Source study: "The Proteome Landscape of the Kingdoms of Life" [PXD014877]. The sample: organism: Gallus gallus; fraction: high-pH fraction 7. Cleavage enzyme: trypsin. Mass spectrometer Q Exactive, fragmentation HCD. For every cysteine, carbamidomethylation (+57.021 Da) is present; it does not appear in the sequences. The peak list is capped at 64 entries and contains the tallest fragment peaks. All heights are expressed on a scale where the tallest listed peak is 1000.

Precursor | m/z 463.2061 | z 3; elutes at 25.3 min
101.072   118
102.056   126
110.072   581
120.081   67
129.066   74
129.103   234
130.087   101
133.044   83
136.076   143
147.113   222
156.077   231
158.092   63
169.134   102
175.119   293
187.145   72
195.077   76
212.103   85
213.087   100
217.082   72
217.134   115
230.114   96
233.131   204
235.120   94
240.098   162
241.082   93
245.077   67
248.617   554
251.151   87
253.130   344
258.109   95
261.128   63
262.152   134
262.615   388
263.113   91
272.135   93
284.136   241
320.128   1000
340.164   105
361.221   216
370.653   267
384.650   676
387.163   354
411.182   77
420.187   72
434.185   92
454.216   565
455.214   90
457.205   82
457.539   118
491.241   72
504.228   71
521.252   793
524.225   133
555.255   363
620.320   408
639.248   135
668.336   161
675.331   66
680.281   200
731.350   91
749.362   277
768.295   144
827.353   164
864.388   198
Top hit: RDDHDEVCSVR 99%
Monoisotopic mass: 1386.5946 Da | Mass error: +1.3 ppm | Intensity explained: 52% | Cleavages seen: 8 of 10 | Protein match: La ribonucleoprotein 1B (LARP1B, A0A8V0XQK3) | Neutral mass: 1386.596 Da | Stretches of unproven order: R1-D2, S9-V10
Assigned peaks:
175.119: y1
361.221: y3
521.252: y4
261.128: y4^2+
620.320: y5
749.362: y6
864.388: y7
272.135: b2
387.163: b3
524.225: b4
262.615: b4^2+
639.248: b5
320.128: b5^2+
768.295: b6
384.650: b6^2+
434.185: b7^2+
158.092: y1-NH3
504.228: y4-NH3
731.350: y6-H2O
457.205: precursor-H2O^3+
217.082: DE-CO internal
245.077: DE internal
102.056: immonium E
110.072: immonium H
133.044: immonium C(cam)
457.539: precursor-H2O^3+ iso1